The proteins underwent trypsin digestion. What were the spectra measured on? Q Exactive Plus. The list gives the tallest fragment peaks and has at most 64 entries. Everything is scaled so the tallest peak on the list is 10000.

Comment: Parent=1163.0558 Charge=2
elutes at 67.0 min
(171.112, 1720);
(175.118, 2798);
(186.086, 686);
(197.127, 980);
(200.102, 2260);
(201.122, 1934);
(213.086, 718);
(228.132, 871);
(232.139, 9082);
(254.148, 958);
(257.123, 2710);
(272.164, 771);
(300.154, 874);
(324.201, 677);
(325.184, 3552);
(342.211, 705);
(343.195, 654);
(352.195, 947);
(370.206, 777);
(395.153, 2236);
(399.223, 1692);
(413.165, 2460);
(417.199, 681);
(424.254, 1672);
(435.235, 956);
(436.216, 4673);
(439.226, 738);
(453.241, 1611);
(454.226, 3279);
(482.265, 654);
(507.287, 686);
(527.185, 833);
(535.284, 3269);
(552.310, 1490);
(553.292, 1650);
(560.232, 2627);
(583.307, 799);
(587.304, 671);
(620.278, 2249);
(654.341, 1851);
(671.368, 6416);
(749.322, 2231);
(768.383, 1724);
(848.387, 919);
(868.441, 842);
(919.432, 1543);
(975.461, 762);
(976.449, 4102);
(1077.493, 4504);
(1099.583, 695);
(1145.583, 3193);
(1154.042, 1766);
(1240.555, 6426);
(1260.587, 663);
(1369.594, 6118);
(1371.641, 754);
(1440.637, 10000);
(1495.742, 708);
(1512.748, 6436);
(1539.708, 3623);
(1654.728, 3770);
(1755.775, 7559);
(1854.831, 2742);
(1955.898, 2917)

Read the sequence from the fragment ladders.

Precursor m/z 1163.0558 at 2+ works out to 2324.097 Da neutral mass.

y series, C-terminal residue first, counted from water plus a proton (19.018):
y1 175.118: +156.100 = R
y2 232.139: +57.021 = G
y ion 620.278: +388.139 = residues left unassigned
y ion 749.322: +129.044 = E
y ion 848.387: +99.065 = V
y ion 919.432: +71.045 = A
y ion 976.449: +57.017 = G
y ion 1077.493: +101.044 = T
y ion 1240.555: +163.062 = Y
y ion 1369.594: +129.039 = E
y ion 1440.637: +71.043 = A
y ion 1539.708: +99.071 = V
y ion 1654.728: +115.020 = D
y ion 1755.775: +101.047 = T
y ion 1854.831: +99.056 = V
y ion 1955.898: +101.067 = T
Step from the last y ion to MH+: 369.21 = residues left unassigned

b ladder from the N-terminus, baseline proton = 1.007:
b2 200.102: +199.095 = possibly A + Q
b3 257.123: +57.021 = G
b4 370.206: +113.083 = L/I
b ion 671.368: +301.162 = residues left unassigned

These singly charged ions give only part of the sequence: <199.095>GLTVTDVAEYTGAVE<388.139>GR. I and L are not distinguished.

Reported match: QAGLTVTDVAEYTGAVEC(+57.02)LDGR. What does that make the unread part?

The gap of 199.095 is QA, calculated 199.096.
The gap of 388.139 is C(+57.02)LD, calculated 388.142.
Calculated mass 2324.095 Da; observed 2324.097 Da.

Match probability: 99%
Peak identities:
- internal-GL, 171.112
- y1, 175.118
- b2, 200.102
- internal-TV, 201.122
- internal-GAV, 228.132
- y2, 232.139
- b3, 257.123
- internal-VAE, 300.154
- a4, 342.211
- internal-AGLT, 343.195
- b4-H2O, 352.195
- b4, 370.206
- internal-TVTD, 417.199
- b5-H2O, 453.241
- b5-NH3, 454.226
- b6-H2O, 552.310
- b6-NH3, 553.292
- y5, 620.278
- b7-NH3, 654.341
- b7, 671.368
- y6, 749.322
- b8-H2O, 768.383
- y7, 848.387
- b9-NH3, 868.441
- y8, 919.432
- y9, 976.449
- y10, 1077.493
- prec-H2O++, 1154.042
- y11, 1240.555
- y12, 1369.594
- y13, 1440.637
- y14, 1539.708
- y15, 1654.728
- y16, 1755.775
- y17, 1854.831
- y18, 1955.898